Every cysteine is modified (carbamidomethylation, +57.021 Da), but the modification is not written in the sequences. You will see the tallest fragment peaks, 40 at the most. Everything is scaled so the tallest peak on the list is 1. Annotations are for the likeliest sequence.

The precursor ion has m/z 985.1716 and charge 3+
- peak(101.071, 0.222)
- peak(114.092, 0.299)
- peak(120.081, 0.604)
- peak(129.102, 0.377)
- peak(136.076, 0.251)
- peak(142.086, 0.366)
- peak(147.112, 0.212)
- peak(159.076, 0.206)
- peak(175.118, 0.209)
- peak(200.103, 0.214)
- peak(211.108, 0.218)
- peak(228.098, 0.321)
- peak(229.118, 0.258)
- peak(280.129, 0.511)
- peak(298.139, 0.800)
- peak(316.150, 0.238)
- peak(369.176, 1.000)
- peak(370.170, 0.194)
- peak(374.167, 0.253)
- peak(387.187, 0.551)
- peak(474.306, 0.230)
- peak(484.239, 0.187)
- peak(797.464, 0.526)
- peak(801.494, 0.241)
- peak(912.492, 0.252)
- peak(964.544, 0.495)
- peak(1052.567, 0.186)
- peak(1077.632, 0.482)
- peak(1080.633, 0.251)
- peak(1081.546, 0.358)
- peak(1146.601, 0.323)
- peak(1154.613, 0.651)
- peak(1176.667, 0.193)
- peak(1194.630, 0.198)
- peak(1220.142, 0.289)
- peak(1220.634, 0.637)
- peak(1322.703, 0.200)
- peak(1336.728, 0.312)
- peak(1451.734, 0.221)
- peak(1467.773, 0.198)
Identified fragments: 147.112 is y1, 1081.546 is y9, 1194.630 is y10, 1322.703 is y11, 1451.734 is y12, 1052.567 is y18(2+), 1154.613 is y20(2+), 1220.142 is y21(2+), 142.086 is b1, 229.118 is b2, 316.150 is b3, 387.187 is b4, 129.102 is y1-H2O, 211.108 is b2-H2O, 298.139 is b3-H2O, 369.176 is b4-H2O, 114.092 is a1, 159.076 is SA internal, 200.103 is AQ internal, 374.167 is SSAQ internal, 101.071 is imm. Q, 120.081 is imm. F, 1220.634 is y21(2+) 13C
Sequence: [Acetyl]-VSSAQMGFNLQALLEQLSQDELSKFK (90%)
Calculated mass: 2952.4903 Da; Mass error: +0.9 ppm; Intensity explained: 62%; Bond coverage: 12 of 25; Protein match: NACHT, LRR and PYD domains-containing protein 2 (NLRP2, Q9NX02); Residues: 2-27; Precursor neutral mass: 2952.493 Da; Residues whose order the peaks leave open: G7-F8, N9-L14, S18-F25

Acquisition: The sample was taken from Homo sapiens. The protein sample was treated with trypsin for digestion. Fragmentation | HCD.